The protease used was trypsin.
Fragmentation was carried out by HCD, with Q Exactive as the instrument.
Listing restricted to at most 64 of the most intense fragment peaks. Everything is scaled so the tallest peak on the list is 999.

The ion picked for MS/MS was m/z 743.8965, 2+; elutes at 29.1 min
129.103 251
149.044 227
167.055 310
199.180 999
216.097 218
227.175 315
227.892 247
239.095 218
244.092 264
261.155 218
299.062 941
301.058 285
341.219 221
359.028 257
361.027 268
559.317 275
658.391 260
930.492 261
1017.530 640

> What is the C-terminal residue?
K (lysine).

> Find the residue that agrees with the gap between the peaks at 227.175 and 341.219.
The distance between the peaks is 114.044, which fits the residue mass of asparagine (N), 114.043.

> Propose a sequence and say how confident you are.
LLNESNASVANINK
Confidence: near certain, 99%

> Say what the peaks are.
  261.16 y2
  559.32 y5
  658.39 y6
  930.49 y9
  1017.53 y10
  227.18 b2
  341.22 b3
  129.10 y1-H2O
  199.18 a2
  216.10 NE-CO internal
  244.09 NE internal

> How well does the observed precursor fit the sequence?
Error -0.2 ppm vs. calculated m/z 743.8966.

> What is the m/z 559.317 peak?
The m/z 559.317 peak is y5, meaning the last 5 residues (ANINK), charge 1+.

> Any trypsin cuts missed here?
Missed cleavages: none.